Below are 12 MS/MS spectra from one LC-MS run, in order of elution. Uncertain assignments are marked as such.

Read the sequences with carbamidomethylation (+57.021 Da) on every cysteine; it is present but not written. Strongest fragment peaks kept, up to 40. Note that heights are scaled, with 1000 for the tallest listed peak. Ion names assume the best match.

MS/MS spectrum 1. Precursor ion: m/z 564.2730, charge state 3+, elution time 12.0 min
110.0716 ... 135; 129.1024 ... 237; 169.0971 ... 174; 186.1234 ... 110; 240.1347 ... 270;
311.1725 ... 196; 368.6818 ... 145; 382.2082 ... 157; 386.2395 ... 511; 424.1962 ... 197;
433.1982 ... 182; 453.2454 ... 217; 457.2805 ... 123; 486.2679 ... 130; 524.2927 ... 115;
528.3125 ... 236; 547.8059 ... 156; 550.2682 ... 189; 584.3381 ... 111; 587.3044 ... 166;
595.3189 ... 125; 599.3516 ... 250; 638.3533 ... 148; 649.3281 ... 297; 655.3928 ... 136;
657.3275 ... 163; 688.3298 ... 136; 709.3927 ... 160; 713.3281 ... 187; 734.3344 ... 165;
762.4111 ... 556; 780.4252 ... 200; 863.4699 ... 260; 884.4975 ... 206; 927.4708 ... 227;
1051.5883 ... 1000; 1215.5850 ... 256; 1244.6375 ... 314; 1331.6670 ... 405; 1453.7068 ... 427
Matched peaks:
  110.07 immonium H
  129.10 y1-H2O
  424.20 b8-H2O 2+
  433.20 b8 2+
  486.27 y5-CH4SO
  550.27 y5
  649.33 y6-CH4SO
  713.33 y6
  762.41 y7-CH4SO
  927.47 y8
Possible peptides:
1) TGHAM[+15.9949]LHTLYGQAM[+15.9949]K - 90%
Neutral mass: 1689.797 Da

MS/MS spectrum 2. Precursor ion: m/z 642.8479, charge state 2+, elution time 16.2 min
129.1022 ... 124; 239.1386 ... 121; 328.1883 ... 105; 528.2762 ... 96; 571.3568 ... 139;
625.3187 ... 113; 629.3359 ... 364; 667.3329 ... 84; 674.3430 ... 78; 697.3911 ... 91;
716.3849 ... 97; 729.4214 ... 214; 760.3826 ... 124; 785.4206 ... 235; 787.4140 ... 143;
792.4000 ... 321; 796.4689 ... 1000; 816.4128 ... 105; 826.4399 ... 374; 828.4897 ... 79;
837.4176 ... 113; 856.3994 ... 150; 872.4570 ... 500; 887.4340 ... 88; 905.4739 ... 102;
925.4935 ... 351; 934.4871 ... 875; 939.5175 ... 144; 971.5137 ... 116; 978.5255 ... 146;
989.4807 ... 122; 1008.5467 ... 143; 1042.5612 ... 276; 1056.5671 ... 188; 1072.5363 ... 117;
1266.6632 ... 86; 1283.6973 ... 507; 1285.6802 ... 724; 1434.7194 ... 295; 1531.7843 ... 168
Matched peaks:
  629.34 y6
  785.42 y8
  872.46 y9
  925.49 b10
  971.51 y10
  1042.56 y11
Possible peptides:
1) EIAVSGVPATGQR - 99%
Neutral mass: 1283.681 Da

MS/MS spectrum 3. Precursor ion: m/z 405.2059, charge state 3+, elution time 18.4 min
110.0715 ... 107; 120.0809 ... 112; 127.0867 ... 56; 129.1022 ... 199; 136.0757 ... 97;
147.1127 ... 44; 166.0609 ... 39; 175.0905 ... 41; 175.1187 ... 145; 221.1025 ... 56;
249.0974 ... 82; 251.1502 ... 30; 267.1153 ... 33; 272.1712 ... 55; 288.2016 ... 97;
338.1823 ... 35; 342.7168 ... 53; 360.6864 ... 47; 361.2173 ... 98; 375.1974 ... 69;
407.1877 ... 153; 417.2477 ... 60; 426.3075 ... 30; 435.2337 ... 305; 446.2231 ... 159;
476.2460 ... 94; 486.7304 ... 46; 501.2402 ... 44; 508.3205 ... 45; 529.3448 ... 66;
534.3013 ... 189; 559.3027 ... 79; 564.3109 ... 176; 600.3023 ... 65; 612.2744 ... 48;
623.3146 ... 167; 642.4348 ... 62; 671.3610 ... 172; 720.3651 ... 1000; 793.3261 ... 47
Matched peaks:
  120.08 immonium F
  136.08 immonium Y
  175.09 a2
  175.12 y1
  360.69 y6 2+
  361.22 y3
  476.25 y4
  623.31 y5
  720.37 y6
Possible peptides:
1) AMYKPFDSVR - 99%
Neutral mass: 1212.596 Da
Another precursor seems to contribute: KAIIIHVPYR [z=3] - y2 338.18, b4 426.31, y3 435.23, y4 534.30, y5 671.36

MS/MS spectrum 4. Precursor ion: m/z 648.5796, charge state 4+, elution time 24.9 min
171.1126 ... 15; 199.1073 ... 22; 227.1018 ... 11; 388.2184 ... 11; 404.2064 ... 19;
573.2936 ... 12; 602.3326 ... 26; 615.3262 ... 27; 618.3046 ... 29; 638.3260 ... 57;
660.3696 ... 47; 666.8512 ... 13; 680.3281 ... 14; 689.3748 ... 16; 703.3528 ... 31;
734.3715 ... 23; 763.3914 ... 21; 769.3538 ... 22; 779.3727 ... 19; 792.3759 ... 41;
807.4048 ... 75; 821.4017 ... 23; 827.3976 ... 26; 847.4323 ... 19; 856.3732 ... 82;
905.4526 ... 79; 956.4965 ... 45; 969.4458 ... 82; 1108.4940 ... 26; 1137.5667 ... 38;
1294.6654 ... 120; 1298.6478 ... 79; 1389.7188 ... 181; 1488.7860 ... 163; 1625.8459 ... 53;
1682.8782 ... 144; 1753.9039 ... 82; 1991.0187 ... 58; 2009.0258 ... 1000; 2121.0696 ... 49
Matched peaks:
  171.11 internal-TP-CO
  199.11 internal-TP
  227.10 internal-PE
  602.33 y12 2+
  615.33 y7
  666.85 y13 2+
  680.33 b7
  956.50 y20 2+
  1389.72 y14
  1488.79 y15
  1625.85 y16
  1682.88 y17
  1753.90 y18
  1991.02 y21-H2O
  2009.03 y21
Possible peptides:
1) GTPTPEPGTAGHVGELAFTRPGGGATR - 90%
Neutral mass: 2590.289 Da

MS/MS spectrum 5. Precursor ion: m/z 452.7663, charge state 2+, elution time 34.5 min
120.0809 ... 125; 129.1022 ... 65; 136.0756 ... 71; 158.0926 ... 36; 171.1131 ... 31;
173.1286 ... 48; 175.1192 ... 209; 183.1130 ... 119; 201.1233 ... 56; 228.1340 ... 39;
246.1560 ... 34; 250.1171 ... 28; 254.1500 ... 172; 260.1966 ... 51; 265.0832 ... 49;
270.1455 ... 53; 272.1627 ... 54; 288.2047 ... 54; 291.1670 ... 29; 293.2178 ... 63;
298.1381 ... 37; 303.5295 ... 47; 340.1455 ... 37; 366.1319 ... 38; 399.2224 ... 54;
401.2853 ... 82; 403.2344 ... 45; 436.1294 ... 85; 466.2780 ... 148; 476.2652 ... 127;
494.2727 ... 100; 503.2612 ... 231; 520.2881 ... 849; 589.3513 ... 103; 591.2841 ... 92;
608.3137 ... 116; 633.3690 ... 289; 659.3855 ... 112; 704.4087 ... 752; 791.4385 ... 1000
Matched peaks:
  120.08 immonium F
  158.09 y1-NH3
  173.13 a2
  175.12 y1
  183.11 b2-H2O
  201.12 b2
  254.15 b3-H2O
  272.16 b3
  503.26 y4-NH3
  520.29 y4
  633.37 y5
  704.41 y6
  791.44 y7
Possible peptides:
1) LSALPTFR - 99%
Neutral mass: 903.518 Da

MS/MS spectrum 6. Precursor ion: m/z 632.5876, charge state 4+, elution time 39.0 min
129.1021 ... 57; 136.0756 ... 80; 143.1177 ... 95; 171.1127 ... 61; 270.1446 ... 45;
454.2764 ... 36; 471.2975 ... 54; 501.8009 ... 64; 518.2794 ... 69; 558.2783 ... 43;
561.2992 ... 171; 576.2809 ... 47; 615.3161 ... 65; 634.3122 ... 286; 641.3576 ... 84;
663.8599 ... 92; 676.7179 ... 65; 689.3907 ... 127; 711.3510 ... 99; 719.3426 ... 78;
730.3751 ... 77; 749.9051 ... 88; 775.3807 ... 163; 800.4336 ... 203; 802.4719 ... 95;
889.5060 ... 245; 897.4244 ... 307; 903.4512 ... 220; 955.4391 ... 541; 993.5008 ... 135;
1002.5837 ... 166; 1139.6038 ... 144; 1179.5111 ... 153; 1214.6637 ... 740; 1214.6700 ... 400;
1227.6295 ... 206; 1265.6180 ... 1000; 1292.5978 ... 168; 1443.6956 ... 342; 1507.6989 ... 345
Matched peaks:
  143.12 a2
  171.11 b2
  501.80 y9 2+
  561.30 y5
  663.86 y12-NH3 2+
  689.39 y6
  802.47 y7
  889.51 y8
  993.50 y18 2+
  1002.58 y9
  1214.67 y11
  1507.70 b15-H2O
Possible peptides:
1) AVAATKVEEAVDEPDLSLKSEGLR - 90%
Neutral mass: 2526.321 Da

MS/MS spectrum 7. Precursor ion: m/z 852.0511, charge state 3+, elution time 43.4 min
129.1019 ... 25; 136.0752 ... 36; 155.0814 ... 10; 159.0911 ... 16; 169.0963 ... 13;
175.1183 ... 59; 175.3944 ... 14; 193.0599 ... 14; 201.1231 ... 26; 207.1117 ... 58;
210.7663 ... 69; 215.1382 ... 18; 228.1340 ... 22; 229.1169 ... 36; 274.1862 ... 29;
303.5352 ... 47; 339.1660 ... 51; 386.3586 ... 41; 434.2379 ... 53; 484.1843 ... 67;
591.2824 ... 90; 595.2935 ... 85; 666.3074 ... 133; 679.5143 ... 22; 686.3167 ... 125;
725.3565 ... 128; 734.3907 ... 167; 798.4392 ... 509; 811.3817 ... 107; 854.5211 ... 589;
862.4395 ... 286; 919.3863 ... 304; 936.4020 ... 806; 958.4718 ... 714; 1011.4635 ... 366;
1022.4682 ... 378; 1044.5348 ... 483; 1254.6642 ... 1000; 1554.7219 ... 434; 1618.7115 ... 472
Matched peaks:
  136.08 immonium Y
  175.12 y1
  207.11 a2
  274.19 y2
  484.18 internal-PPCE
  734.39 y6
  798.44 y8-CH4SO
  862.44 y8
  919.39 b9-NH3
  936.40 b9
  958.47 y9-CH4SO
  1022.47 y9
  1618.71 y14
Possible peptides:
1) AYGSAKEDNPPCELCGAAM[+15.9949]ELVR - 90%
Neutral mass: 2553.131 Da

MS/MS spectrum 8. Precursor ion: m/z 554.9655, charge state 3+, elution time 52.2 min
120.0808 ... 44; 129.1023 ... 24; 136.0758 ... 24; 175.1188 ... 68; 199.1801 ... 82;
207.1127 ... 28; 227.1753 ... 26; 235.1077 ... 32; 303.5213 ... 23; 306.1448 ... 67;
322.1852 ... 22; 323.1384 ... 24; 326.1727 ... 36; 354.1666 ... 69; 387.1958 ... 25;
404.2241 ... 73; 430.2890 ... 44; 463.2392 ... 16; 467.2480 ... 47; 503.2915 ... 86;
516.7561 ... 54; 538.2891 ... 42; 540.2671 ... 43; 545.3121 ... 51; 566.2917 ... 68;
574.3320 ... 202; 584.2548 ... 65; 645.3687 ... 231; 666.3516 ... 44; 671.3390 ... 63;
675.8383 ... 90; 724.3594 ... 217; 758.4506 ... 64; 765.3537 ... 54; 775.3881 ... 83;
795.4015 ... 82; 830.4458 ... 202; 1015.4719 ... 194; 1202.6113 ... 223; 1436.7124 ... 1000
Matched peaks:
  120.08 immonium F
  175.12 y1
  199.18 a2
  207.11 internal-SF-CO
  227.18 b2
  235.11 internal-SF
  306.14 internal-SFA
  430.29 y3
  516.76 y9 2+
  545.31 y4
  566.29 y10 2+
  830.45 y7
  1015.47 y9-NH3
  1202.61 y11
  1436.71 y13
Possible peptides:
1) LLSFAVSDVADDVRR - 99%
Neutral mass: 1661.875 Da

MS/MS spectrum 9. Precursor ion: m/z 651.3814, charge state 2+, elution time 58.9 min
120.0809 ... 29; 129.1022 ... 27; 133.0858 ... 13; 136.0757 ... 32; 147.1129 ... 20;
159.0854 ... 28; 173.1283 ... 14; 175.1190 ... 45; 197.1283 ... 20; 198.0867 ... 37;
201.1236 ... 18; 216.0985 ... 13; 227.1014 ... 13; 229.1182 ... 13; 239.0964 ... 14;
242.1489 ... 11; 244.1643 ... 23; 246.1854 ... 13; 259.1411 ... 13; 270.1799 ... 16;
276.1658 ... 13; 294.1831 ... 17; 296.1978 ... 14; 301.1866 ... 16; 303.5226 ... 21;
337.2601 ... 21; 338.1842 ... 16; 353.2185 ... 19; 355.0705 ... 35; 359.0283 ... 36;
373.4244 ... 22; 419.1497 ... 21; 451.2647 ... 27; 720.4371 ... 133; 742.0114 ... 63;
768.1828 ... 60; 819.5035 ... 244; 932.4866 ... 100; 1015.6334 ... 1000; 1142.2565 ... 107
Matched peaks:
  136.08 immonium Y
  175.12 y1
  197.13 internal-PV
  198.09 b3-H2O
  216.10 b3
  270.18 internal-GVL
  296.20 internal-PVV
  338.18 y2
  353.22 internal-PVVG
  451.26 y3
  720.44 y6
  819.50 y7
  1015.63 y9
Possible peptides:
1) GTGAPVVGVLLYR - 99%
Neutral mass: 1300.748 Da

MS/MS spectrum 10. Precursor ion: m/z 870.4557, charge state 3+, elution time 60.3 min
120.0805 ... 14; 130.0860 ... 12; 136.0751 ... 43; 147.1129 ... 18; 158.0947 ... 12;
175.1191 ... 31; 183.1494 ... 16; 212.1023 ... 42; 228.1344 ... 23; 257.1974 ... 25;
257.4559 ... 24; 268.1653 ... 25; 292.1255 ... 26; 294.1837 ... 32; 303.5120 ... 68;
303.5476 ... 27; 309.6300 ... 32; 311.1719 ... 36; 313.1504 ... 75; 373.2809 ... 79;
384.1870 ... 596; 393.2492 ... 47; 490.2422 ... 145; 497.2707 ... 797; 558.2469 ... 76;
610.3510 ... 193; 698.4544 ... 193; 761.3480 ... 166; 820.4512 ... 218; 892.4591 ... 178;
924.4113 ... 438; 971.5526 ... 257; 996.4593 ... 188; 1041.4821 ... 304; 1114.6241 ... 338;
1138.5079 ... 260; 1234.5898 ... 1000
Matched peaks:
  136.08 immonium Y
  158.09 y1-NH3
  175.12 y1
  311.17 internal-PNV
  393.25 internal-PPVV
  490.24 y4
  761.35 y7
  820.45 b8
  924.41 y8
  1234.59 y11
Possible peptides:
1) KVYLASASPPVVYPNVYGVDMPSR - 90%
Neutral mass: 2608.345 Da

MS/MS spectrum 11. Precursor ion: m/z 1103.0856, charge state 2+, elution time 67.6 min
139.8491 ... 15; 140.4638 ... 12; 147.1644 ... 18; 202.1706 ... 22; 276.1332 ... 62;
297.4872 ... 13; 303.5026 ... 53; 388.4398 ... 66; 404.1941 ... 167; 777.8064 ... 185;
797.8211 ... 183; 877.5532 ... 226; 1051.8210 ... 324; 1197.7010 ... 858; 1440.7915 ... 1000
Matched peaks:
  276.13 b2
  404.19 b3
  1197.70 y11
  1440.79 y13
Possible peptides:
1) FQQVYVDQPNVAQTVSILR - 60%
Neutral mass: 2204.157 Da

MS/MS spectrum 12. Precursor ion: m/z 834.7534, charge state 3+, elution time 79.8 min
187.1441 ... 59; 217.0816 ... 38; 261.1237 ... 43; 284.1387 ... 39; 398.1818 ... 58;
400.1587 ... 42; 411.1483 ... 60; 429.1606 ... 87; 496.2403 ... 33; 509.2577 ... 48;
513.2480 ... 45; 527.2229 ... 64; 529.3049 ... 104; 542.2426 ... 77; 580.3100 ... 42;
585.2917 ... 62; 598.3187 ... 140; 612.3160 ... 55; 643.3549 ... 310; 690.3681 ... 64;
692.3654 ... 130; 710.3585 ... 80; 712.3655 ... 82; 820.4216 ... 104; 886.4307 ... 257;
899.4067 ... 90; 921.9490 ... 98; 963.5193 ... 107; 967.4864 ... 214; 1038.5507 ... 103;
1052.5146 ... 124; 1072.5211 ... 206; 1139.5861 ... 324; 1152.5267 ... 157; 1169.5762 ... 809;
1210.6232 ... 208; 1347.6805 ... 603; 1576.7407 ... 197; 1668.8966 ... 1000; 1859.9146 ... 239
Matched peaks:
  187.14 a2
  398.18 internal-PWN
  527.22 internal-PWNE
  585.29 y9 2+
  598.32 internal-PGKESV
  643.35 y5
  886.43 y7
  921.95 b16-NH3 2+
  1072.52 y8
  1169.58 y9
  1576.74 y12
  1859.91 b16
Possible peptides:
1) TLNPGKESVPYFPWNEPWNKV - 90%
Neutral mass: 2501.238 Da

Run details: Species: Chlamydomonas reinhardtii. The digesting enzyme was trypsin. Note that the instrument was Q Exactive HF.